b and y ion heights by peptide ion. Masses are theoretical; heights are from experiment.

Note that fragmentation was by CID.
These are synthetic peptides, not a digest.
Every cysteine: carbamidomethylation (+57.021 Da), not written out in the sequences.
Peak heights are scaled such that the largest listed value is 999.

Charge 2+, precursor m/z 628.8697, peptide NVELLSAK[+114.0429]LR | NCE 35
214.1186, 140 "b2"
288.2030, 140 "y2"
343.1612, 250 "b3"
344.7086, 30 "y5²⁺"
401.2507, 20 "y6²⁺"
456.2453, 320 "b4"
457.7927, 60 "y7²⁺"
522.3140, 200 "y8²⁺"
530.3409, 350 "y3"
541.8138, 60 "b9²⁺"
569.3293, 240 "b5"
571.8482, 150 "y9²⁺"
601.3780, 400 "y4"
656.3614, 110 "b6"
688.4100, 999 "y5"
727.3985, 50 "b7"
801.4941, 579 "y6"
914.5782, 300 "y7"
969.5364, 90 "b8"
1043.6207, 360 "y8"
1082.6205, 90 "b9"

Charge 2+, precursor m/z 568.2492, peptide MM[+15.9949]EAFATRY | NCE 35
182.0812, 30 "y1"
279.0832, 300 "b2"
329.1714, 10 "y5²⁺"
338.1823, 130 "y2"
408.1258, 200 "b3"
439.2299, 270 "y3"
477.7122, 999 "b8²⁺"
479.1629, 330 "b4"
502.7289, 230 "y8²⁺"
510.2671, 539 "y4"
626.2313, 130 "b5"
657.3355, 689 "y5"
697.2684, 80 "b6"
728.3726, 420 "y6"
798.3161, 40 "b7"
857.4152, 989 "y7"
954.4172, 30 "b8"
1004.4506, 70 "y8"

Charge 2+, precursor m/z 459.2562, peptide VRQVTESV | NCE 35
205.1183, 542 "y2"
256.1768, 86 "b2"
334.1609, 171 "y3"
357.2007, 43 "b6²⁺"
384.2354, 43 "b3"
400.7167, 985 "b7²⁺"
435.2086, 342 "y4"
483.3038, 642 "b4"
534.2770, 29 "y5"
584.3515, 428 "b5"
662.3356, 86 "y6"
713.3940, 999 "b6"
800.4261, 542 "b7"
818.4366, 29 "y7"

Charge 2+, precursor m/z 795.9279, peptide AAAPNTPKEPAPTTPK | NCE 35
244.1656, 60 "y2"
345.2133, 20 "y3"
526.2620, 40 "b6"
533.3006, 10 "y10²⁺"
543.3137, 100 "y5"
583.8244, 30 "y11²⁺"
640.8459, 10 "y12²⁺"
674.3488, 10 "b14²⁺"
689.3723, 999 "y13²⁺"
711.4036, 200 "y7"
724.8908, 320 "y14²⁺"
751.4097, 20 "b8"
760.4094, 30 "y15²⁺"
840.4462, 50 "y8"
880.4523, 110 "b9"
968.5411, 20 "y9"
1048.5422, 170 "b11"
1065.5939, 370 "y10"
1166.6416, 50 "y11"
1246.6426, 30 "b13"
1280.6844, 20 "y12"
1347.6903, 160 "b14"
1377.7373, 30 "y13"

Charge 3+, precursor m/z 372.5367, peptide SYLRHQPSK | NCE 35
147.1128, 40 "y1"
230.1317, 10 "y4²⁺"
234.1448, 20 "y2"
251.1026, 100 "b2"
260.6476, 10 "b4²⁺"
298.6612, 30 "y5²⁺"
329.1770, 110 "b5²⁺"
331.1976, 210 "y3"
364.1867, 50 "b3"
393.2063, 190 "b6²⁺"
433.2538, 999 "y7²⁺"
441.7327, 30 "b7²⁺"
459.2562, 20 "y4"
485.2487, 140 "b8²⁺"
514.7855, 150 "y8²⁺"
520.2878, 20 "b4"
596.3151, 20 "y5"
657.3467, 80 "b5"
785.4053, 20 "b6"

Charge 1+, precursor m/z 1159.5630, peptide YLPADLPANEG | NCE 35
390.1619, 10 "y4"
487.2147, 509 "y5"
560.2715, 30 "b5"
600.2988, 80 "y6"
673.3555, 100 "b6"
715.3257, 10 "y7"
770.4083, 10 "b7"
786.3629, 10 "y8"
841.4454, 40 "b8"
883.4156, 999 "y9"
955.4883, 220 "b9"
996.4996, 20 "y10"
1084.5310, 709 "b10"

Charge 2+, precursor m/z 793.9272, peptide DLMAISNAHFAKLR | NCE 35
229.1183, 10 "b2"
288.2030, 30 "y2"
360.1588, 80 "b3"
416.2980, 30 "y3"
421.7534, 10 "y7²⁺"
431.1959, 120 "b4"
478.7749, 20 "y8²⁺"
487.3351, 70 "y4"
522.2909, 50 "y9²⁺"
544.2800, 30 "b5"
550.7633, 20 "b10²⁺"
578.8329, 70 "y10²⁺"
586.2819, 30 "b11²⁺"
614.3515, 110 "y11²⁺"
631.3120, 50 "b6"
634.4035, 100 "y5"
650.3293, 20 "b12²⁺"
679.8717, 140 "y12²⁺"
706.8714, 30 "b13²⁺"
736.4138, 999 "y13²⁺"
745.3549, 50 "b7"
771.4624, 330 "y6"
816.3920, 50 "b8"
842.4995, 90 "y7"
953.4509, 80 "b9"
956.5425, 120 "y8"
1043.5745, 380 "y9"
1100.5193, 50 "b10"
1156.6586, 110 "y10"
1171.5564, 30 "b11"
1227.6957, 60 "y11"
1299.6514, 50 "b12"
1358.7362, 20 "y12"
1412.7355, 40 "b13"

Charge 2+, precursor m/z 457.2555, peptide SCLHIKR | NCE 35
175.1190, 370 "y1"
248.0699, 350 "b2"
249.6101, 30 "b4²⁺"
277.1821, 130 "y4²⁺"
303.2139, 350 "y2"
333.7241, 330 "y5²⁺"
361.1540, 70 "b3"
370.1996, 30 "b6²⁺"
413.7394, 270 "y6²⁺"
416.2980, 519 "y3"
498.2129, 330 "b4"
553.3569, 999 "y4"
611.2970, 450 "b5"
666.4410, 729 "y5"
739.3920, 210 "b6"

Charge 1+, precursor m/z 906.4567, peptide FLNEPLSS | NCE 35
375.2027, 50 "b3"
403.2187, 909 "y4"
504.2453, 300 "b4"
532.2613, 90 "y5"
601.2980, 40 "b5"
646.3043, 130 "y6"
714.3821, 480 "b6"
759.3883, 20 "y7"
801.4141, 999 "b7"

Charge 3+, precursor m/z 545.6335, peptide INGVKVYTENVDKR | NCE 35
175.1190, 50 "y1"
259.1583, 20 "y4²⁺"
285.1557, 20 "b3"
303.2139, 450 "y2"
316.1797, 100 "y5²⁺"
380.7010, 30 "y6²⁺"
384.2242, 10 "b4"
387.7291, 10 "b7²⁺"
418.2408, 90 "y3"
431.2249, 70 "y7²⁺"
438.2529, 30 "b8²⁺"
502.7742, 50 "b9²⁺"
512.3191, 200 "b5"
517.3093, 120 "y4"
559.7957, 40 "b10²⁺"
562.2908, 200 "y9²⁺"
609.3299, 40 "b11²⁺"
611.3875, 120 "b6"
626.3383, 40 "y10²⁺"
631.3522, 160 "y5"
666.8433, 210 "b12²⁺"
675.8724, 40 "y11²⁺"
704.3832, 30 "y12²⁺"
730.8908, 20 "b13²⁺"
760.3948, 100 "y6"
761.4046, 999 "y13²⁺"
774.4509, 80 "b7"
861.4424, 60 "y7"
875.4985, 40 "b8"
1004.5411, 30 "b9"
1024.5059, 20 "y8"

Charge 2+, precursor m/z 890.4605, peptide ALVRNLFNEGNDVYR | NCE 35
338.1823, 45 "y2"
437.2507, 477 "y3"
440.2980, 60 "b4"
552.2776, 45 "y4"
554.3409, 45 "b5"
666.3206, 30 "y5"
667.4250, 60 "b6"
672.3387, 30 "b12²⁺"
723.3420, 447 "y6"
748.8657, 45 "y12²⁺"
798.3999, 30 "y13²⁺"
814.4934, 119 "b7"
852.3846, 89 "y7"
928.5363, 119 "b8"
966.4276, 179 "y8"
1057.5789, 418 "b9"
1113.4960, 209 "y9"
1114.6003, 104 "b10"
1226.5801, 149 "y10"
1228.6433, 60 "b11"
1340.6229, 194 "y11"
1343.6703, 999 "b12"
1442.7386, 119 "b13"
1605.8020, 149 "b14"

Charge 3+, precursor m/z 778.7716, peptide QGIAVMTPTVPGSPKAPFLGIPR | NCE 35
299.1714, 70 "b3"
351.7185, 30 "y6²⁺"
370.2085, 30 "b4"
385.2558, 40 "y3"
442.2773, 20 "y4"
469.2769, 40 "b5"
499.8109, 10 "y9²⁺"
555.3613, 30 "y5"
591.8533, 20 "y11²⁺"
600.3174, 30 "b6"
620.3641, 10 "y12²⁺"
668.8904, 320 "y13²⁺"
701.3651, 50 "b7"
702.4297, 20 "y6"
718.4246, 20 "y14²⁺"
732.8976, 30 "b15²⁺"
768.4161, 160 "b16²⁺"
768.9485, 50 "y15²⁺"
798.4178, 10 "b8"
799.4825, 60 "y7"
817.4749, 529 "y16²⁺"
867.9987, 539 "y17²⁺"
870.5196, 50 "y8"
899.4655, 20 "b9"
933.5189, 999 "y18²⁺"
947.0188, 20 "b19²⁺"
975.5295, 80 "b20²⁺"
983.0532, 380 "y19²⁺"
998.6146, 50 "y9"
1018.5717, 609 "y20²⁺"
1032.0715, 20 "b21²⁺"
1075.1138, 100 "y21²⁺"
1080.5979, 10 "b22²⁺"
1095.6674, 50 "y10"
1103.6245, 30 "y22²⁺"
1336.7736, 50 "y13"